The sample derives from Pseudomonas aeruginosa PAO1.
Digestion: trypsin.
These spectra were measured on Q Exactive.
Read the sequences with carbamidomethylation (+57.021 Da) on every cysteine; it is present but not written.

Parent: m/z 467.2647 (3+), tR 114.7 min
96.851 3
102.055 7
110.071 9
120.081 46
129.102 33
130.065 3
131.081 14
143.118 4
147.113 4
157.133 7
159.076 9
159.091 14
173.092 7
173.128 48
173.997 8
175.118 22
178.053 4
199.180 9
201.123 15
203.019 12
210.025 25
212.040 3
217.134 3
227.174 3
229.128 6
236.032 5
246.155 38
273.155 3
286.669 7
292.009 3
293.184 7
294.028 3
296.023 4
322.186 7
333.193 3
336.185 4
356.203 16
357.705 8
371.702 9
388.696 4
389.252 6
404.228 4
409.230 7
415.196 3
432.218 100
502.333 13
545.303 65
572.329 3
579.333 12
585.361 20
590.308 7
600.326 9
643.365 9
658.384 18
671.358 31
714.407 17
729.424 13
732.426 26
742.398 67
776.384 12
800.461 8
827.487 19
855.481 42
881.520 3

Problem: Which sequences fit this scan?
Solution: ARQPFAALLGEAR
Certainty: 0.99

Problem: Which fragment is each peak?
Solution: 175.118 (y1) | 246.155 (y2) | 432.218 (y4) | 545.303 (y5) | 273.155 (y5++) | 658.384 (y6) | 729.424 (y7) | 800.461 (y8) | 356.203 (b3) | 600.326 (b5) | 671.358 (b6) | 336.185 (b6++) | 742.398 (b7) | 371.702 (b7++) | 855.481 (b8) | 229.128 (y2-NH3) | 415.196 (y4-NH3) | 572.329 (a5) | 643.365 (a6) | 714.407 (a7) | 827.487 (a8) | 199.180 (internal LL-CO) | 227.174 (internal LL) | 102.055 (imm. E) | 120.081 (imm. F)

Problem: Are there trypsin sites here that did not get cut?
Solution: Yes, 1; the enzyme did not cut after R2.